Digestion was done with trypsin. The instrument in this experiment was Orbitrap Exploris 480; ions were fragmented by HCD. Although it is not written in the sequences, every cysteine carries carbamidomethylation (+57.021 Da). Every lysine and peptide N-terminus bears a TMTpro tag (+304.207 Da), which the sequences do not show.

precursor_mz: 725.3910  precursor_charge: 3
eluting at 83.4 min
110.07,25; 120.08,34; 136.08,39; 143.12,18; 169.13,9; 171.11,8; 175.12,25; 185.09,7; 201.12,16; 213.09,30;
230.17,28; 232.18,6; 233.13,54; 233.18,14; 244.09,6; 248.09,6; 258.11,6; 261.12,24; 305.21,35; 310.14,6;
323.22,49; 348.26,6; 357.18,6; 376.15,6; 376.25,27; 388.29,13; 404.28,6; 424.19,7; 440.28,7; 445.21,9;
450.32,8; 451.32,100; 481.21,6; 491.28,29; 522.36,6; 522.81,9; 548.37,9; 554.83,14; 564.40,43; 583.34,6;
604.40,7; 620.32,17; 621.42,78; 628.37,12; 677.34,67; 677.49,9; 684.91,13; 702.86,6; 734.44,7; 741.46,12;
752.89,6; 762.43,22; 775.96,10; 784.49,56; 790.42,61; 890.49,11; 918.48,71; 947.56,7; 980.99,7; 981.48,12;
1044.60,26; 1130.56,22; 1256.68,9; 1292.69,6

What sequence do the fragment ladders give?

The precursor appears at m/z 725.3910 with charge 3+; its neutral mass is 2173.151 Da.

Here is the y series, read from the C-terminus and starting from water plus a proton (19.018):
y1 451.32: +432.30 = K(+304.21)
y2 564.40: +113.08 = L/I
y3 621.42: +57.02 = G
y4 784.49: +163.07 = Y
y5 947.56: +163.07 = Y
y6 1044.60: +97.04 = P
y8 1256.68: +212.08 = possibly D + P (order not shown)
Last y -> MH+ (whole peptide): 917.48 = an open gap

b ions, from the N-terminus, starting at a proton (1.007):
b1 376.25: +375.24 = A with the terminal +304.21
b2 491.28: +115.03 = D
b3 620.32: +129.04 = E
b4 677.34: +57.02 = G
b5 790.42: +113.08 = L/I
b6 918.48: +128.06 = Q
b8 1130.56: +212.08 = possibly D + P (order not shown)

That gives ADEGLQ<212.08>PYYGLK; these steps do not settle the rest. L = Leu or Ile.

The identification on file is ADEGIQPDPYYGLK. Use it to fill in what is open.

PD weighs 212.080, for the gap of 212.08.
Calculated mass 2173.155 Da; observed 2173.151 Da.

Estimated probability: 99%
What each peak is: 136.08 [imm Y], 143.12 [internal-GI-28], 171.11 [internal-GI], 185.09 [internal-PD-28], 213.09 [internal-PD], 233.13 [internal-PY-28], 261.12 [internal-PY], 305.21 [whole tag], 310.14 [internal-PDP], 348.26 [a1], 376.15 [internal-DPY], 376.25 [b1], 424.19 [internal-PYY], 451.32 [y1], 481.21 [internal-PYYG], 491.28 [b2], 522.81 [y6^2+], 564.40 [y2], 604.40 [y3-17], 620.32 [b3], 621.42 [y3], 677.34 [b4], 762.43 [a5], 784.49 [y4], 790.42 [b5], 890.49 [a6], 918.48 [b6], 947.56 [y5], 1044.60 [y6], 1130.56 [b8], 1256.68 [y8]